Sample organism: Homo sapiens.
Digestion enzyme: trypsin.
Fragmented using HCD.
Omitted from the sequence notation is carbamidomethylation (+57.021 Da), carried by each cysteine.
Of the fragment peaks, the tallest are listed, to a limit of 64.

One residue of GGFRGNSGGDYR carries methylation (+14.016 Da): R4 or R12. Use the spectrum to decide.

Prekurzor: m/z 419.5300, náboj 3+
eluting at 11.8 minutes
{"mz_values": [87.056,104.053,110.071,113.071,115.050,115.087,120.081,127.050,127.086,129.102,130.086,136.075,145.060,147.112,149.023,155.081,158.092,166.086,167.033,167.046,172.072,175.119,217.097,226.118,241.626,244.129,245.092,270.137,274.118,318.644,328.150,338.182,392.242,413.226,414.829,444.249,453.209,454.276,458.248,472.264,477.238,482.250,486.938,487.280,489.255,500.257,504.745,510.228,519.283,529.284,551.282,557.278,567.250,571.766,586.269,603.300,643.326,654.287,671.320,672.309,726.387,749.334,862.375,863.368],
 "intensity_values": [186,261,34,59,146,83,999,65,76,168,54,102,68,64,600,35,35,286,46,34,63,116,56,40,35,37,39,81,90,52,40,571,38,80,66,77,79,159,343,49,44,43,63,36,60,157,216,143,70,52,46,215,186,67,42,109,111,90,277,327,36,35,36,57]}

GGFR[+14.0157]GNSGGDYR, modified at R4. R4 fits y_2 at 338.182, y_4 at 510.228 and y_5 at 567.250; the alternative, R12, fails to.

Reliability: 0.99
Fragment matches:
ion	m/z
y_1	175.119
y_2	338.182
y_3	453.209
y_4	510.228
y_5	567.250
y_6	654.287
y_10²⁺	571.766
b_2	115.050
b_5	489.255
b_6	603.300
y_1-NH3	158.092
y_6-H2O²⁺	318.644
b_6-NH3	586.269
a_2	87.056
internal-SG-H2O	127.050
internal-SG	145.060
internal-GN	172.072
imm(F)	120.081
imm(Y)	136.075